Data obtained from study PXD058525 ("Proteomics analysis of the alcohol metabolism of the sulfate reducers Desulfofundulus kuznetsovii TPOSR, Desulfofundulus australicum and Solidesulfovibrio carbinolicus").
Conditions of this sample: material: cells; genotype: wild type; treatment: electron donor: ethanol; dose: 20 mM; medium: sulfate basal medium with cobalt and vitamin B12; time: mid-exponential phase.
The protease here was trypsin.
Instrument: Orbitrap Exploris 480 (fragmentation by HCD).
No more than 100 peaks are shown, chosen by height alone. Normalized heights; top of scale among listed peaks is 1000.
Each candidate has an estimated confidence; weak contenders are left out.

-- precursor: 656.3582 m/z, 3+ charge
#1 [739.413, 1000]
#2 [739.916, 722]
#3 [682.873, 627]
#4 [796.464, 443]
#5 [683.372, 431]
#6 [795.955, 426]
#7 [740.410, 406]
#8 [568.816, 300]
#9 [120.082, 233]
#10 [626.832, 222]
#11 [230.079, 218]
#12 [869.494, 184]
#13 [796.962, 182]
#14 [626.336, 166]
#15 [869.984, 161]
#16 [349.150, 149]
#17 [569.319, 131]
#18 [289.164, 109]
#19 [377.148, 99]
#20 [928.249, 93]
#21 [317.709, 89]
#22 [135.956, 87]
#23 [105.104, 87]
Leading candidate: GGDFLLLDYVRDFLAPR (90%)
PTMs: none
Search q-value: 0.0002
Protein: Methyltransferase domain-containing protein (C3Y92_10230, A0A4V0YQV1)
Position in protein: 187-203
Labelled peaks:
immonium F: 120.08
b3+: 230.08
a4+: 349.15
b4+: 377.15
y9++: 568.82
y9++ 13C: 569.32
y10++: 626.34
y11++: 682.87
y11++ 13C: 683.37
y12++: 739.41
y12++ 13C: 739.92
y13++: 795.96
y14++: 869.49